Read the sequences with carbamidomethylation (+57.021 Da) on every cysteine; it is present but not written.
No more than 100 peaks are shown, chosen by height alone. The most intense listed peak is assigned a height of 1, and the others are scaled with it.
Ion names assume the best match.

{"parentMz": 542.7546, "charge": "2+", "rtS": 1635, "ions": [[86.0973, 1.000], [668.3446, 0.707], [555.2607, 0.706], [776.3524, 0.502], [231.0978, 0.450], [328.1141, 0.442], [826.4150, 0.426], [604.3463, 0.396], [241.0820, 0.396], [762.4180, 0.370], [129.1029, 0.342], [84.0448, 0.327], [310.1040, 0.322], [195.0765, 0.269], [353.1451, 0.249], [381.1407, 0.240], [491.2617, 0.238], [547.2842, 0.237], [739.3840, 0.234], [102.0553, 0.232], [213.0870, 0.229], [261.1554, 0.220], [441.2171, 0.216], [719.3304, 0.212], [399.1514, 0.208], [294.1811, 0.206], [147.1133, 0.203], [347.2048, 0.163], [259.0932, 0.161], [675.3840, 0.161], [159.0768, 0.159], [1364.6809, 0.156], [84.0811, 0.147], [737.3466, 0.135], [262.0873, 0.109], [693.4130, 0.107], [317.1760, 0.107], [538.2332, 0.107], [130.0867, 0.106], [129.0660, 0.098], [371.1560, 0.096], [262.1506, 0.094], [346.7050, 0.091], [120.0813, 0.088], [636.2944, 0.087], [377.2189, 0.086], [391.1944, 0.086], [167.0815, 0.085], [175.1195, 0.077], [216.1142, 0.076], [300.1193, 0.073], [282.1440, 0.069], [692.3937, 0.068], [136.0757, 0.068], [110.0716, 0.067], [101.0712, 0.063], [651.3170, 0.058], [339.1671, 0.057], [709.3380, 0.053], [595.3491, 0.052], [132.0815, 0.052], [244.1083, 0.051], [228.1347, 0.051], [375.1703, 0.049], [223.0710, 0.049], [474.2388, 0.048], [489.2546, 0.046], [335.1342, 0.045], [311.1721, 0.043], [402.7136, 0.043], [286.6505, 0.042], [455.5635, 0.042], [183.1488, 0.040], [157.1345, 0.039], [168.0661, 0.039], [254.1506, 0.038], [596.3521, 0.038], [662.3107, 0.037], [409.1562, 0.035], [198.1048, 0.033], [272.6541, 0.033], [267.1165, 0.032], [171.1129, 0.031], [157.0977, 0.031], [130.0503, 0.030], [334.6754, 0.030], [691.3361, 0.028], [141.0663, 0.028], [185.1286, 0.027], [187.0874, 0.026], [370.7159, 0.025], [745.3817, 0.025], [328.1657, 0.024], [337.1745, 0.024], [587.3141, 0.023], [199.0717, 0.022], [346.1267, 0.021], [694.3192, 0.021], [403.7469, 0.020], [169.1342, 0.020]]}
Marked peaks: 147.11 is y1; 294.18 is y2; 441.22 is y3; 555.26 is y4; 668.34 is y5; 334.68 is y5 2+; 739.38 is y6; 826.42 is y7; 259.09 is b2; 346.13 is b3; 129.10 is y1-H2O; 130.09 is y1-NH3; 377.22 is y3-CH4SO; 491.26 is y4-CH4SO; 538.23 is y4-NH3; 604.35 is y5-CH4SO; 651.32 is y5-NH3; 675.38 is y6-CH4SO; 762.42 is y7-CH4SO; 241.08 is b2-H2O; 328.11 is b3-H2O; 399.15 is b4-H2O; 102.06 is a1; 231.10 is a2; 141.07 is int(SA-H2O); 157.13 is int(AL-CO); 159.08 is int(SA); 185.13 is int(AL); 228.13 is int(LN); 262.09 is int(NM(+15.99)); 375.17 is int(LNM(+15.99)); 409.16 is int(NM(+15.99)F); 84.04 is imm. E-H2O; 84.08 is imm. K-NH3; 86.10 is imm. L/I; 120.08 is imm. F
Sequence: EESALNM(+15.99)FK
Match probability: 99%
Elemental formula: C46H73N11O17S
Calculated monoisotopic mass: 1083.4907 Da
Precursor error: +3.7 ppm
Intensity explained: 60%
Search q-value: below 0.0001
Protein match: Actin-related protein 2/3 complex subunit (SMACR_04839, A0A8S8ZTJ1)
Position in protein: 307-315
Measured neutral mass: 1083.495 Da
Residues the ladder does not order: none

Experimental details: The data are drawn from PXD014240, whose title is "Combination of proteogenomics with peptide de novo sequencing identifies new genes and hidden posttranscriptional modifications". Source species: Sordaria macrospora. The sample: strain: R19027 (wild type); genotype: wild type; genome: PRJNA391581; material: mycelium; time: 7 days; medium: BMM liquid medium; method: trypsin digestion, pH 8. Cleaved with trypsin.